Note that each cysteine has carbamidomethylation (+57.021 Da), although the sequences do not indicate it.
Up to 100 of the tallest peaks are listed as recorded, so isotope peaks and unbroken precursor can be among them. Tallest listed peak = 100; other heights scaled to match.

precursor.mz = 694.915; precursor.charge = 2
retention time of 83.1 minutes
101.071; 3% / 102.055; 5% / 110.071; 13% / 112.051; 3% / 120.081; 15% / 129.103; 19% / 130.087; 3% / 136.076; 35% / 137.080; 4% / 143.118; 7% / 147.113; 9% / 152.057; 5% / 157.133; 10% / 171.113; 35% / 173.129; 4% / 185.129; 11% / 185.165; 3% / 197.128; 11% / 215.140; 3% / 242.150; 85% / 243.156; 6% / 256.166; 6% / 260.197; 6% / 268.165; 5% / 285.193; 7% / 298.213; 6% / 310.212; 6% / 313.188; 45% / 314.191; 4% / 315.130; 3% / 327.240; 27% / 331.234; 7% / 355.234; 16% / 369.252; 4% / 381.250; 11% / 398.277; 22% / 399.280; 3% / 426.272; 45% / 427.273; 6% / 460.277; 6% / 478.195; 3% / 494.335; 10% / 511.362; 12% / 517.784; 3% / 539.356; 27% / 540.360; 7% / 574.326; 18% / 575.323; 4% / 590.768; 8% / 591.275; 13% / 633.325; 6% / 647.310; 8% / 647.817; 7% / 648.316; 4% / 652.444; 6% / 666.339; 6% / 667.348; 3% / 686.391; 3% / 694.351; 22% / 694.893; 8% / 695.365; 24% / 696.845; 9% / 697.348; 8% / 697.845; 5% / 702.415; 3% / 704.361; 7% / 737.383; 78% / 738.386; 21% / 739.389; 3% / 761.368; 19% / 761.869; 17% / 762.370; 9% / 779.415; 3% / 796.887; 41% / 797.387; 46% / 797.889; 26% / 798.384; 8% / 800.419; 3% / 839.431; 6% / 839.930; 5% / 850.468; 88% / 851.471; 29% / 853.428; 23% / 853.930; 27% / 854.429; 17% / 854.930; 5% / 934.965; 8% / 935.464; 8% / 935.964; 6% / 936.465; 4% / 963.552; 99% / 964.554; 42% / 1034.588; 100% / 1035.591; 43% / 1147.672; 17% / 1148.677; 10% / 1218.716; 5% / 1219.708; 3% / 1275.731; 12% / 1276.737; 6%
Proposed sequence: LGALALIYNEALK [almost certain]
Modifications: none
Calculated monoisotopic mass: 1387.8075 Da
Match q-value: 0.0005
Termini: one end was not made by the enzyme
Order not fixed by the main ion series: Y8-N9
Explained peaks:
imm(E): 102.055
y(1)-H2O: 129.103
y(1)-NH3: 130.087
imm(Y): 136.076
imm(Y) iso1: 137.080
a(2): 143.118
y(1): 147.113
internal AL-CO: 157.133
b(2): 171.113
internal AL: 185.129
b(3): 242.150
b(3) iso1: 243.156
internal ALA: 256.166
y(2): 260.197
internal LAL: 298.213
internal GALA: 313.188
internal GALA iso1: 314.191
internal NEA: 315.130
a(4): 327.240
y(3): 331.234
b(4): 355.234
internal ALAL: 369.252
a(5): 398.277
a(5) iso1: 399.280
b(5): 426.272
b(5) iso1: 427.273
y(4): 460.277
internal YNEA: 478.195
a(6): 511.362
b(6): 539.356
b(6) iso1: 540.360
b(7): 652.444
y(6): 737.383
y(6) iso1: 738.386
y(6) iso2: 739.389
y(7): 850.468
y(7) iso1: 851.471
y(8): 963.552
y(8) iso1: 964.554
y(9): 1034.588
y(9) iso1: 1035.591
y(10): 1147.672
y(10) iso1: 1148.677
y(11): 1218.716
y(12): 1275.731
y(12) iso1: 1276.737

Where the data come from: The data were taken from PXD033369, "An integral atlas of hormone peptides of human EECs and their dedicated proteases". The specimen is from Homo sapiens. Lysates: urea lysis, methanol/chloroform peptide extraction; supernatants acidified. Reduction/alkylation, Oasis HLB SPE. Nano-LC C18 (Poroshell 50 cm), 95 min gradient, Orbitrap Exploris 480 DDA, stepped HCD. Recorded for this sample: genotype: PCSK1 and PCSK2 double knockout. Peptides were produced with trypsin as the protease. Measurements were performed with Orbitrap Exploris 480 as the instrument.